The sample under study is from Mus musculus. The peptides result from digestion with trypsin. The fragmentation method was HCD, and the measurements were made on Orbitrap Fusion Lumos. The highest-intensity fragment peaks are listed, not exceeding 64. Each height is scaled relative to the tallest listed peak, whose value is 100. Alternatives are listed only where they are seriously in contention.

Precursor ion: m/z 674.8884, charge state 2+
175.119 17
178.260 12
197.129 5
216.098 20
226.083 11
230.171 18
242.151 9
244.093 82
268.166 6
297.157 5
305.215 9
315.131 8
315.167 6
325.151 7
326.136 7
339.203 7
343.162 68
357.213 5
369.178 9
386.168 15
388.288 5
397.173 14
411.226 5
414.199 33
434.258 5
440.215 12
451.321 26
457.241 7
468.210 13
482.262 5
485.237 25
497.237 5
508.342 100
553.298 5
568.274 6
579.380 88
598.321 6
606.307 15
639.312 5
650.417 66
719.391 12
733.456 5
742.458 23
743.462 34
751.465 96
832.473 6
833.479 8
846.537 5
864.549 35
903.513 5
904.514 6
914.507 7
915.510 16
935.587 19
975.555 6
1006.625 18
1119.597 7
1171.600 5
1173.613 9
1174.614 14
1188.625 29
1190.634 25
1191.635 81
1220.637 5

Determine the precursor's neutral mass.
From (m/z − 1.00728) × 2 we get 1347.762 Da.

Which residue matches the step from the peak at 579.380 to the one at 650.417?
For a gap of 71.037, the match is alanine (A), with residue mass 71.037.

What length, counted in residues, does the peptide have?
Residues: 11.

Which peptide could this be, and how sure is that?
NEVAALTAAGK(+304.21)
Reliability: probable

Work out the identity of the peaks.
mz,ion
451.321,y(1)
508.342,y(2)
579.380,y(3)
650.417,y(4)
751.465,y(5)
864.549,y(6)
935.587,y(7)
1006.625,y(8)
244.093,b(2)
343.162,b(3)
414.199,b(4)
485.237,b(5)
598.321,b(6)
733.456,y(5)-H2O
846.537,y(6)-H2O
226.083,b(2)-H2O
325.151,b(3)-H2O
326.136,b(3)-NH3
397.173,b(4)-NH3
468.210,b(5)-NH3
216.098,a(2)
315.167,a(3)
457.241,a(5)
242.151,int VAA
357.213,int AALT
305.215,intact tag